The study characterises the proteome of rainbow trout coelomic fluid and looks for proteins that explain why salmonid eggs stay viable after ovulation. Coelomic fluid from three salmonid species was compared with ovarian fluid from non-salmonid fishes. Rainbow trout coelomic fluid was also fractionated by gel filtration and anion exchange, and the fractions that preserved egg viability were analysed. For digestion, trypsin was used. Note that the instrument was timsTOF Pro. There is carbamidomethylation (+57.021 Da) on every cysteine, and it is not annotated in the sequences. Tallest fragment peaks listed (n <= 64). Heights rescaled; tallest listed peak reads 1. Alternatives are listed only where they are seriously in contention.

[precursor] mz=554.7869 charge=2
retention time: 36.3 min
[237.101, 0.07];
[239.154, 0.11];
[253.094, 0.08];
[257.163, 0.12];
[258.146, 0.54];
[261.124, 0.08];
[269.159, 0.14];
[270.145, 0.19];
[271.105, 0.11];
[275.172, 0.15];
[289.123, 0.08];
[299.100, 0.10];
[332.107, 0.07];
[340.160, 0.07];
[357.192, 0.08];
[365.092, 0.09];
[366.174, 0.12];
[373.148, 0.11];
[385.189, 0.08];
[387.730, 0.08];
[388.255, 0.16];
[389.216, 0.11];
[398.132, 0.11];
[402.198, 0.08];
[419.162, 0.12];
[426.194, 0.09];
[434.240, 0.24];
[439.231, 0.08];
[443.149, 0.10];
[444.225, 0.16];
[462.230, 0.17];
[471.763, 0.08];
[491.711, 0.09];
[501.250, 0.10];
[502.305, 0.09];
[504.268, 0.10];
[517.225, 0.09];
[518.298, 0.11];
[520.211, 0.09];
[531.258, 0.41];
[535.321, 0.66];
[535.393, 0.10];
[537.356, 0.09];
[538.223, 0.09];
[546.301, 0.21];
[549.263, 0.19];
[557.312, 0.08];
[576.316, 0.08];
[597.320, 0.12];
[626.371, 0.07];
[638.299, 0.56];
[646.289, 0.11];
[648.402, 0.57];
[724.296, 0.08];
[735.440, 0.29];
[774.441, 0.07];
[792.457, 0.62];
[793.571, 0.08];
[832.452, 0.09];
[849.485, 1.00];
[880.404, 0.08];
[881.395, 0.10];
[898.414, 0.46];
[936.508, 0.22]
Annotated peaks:
m/z 258.146: y(2)-NH3
m/z 275.172: y(2)
m/z 299.100: b(4)-H2O
m/z 387.730: y(7)-H2O++
m/z 388.255: y(3)
m/z 389.216: internal FLQ
m/z 443.149: b(6)-H2O
m/z 518.298: y(4)-NH3
m/z 535.321: y(4)
m/z 648.402: y(5)
m/z 735.440: y(6)
m/z 774.441: y(7)-H2O
m/z 792.457: y(7)
m/z 832.452: y(8)-NH3
m/z 849.485: y(8)
m/z 936.508: y(9)
Proposed peptide: GDSGGSLFLQK
Conf.: very strong, 99%
Modified residues: none
Molecular formula: C48H77N13O17
Mass error: +2.9 ppm
Explained intensity: 44%
Measured neutral mass: 1107.559 Da
Order not shown by the fragments: G1-D2, Q10-K11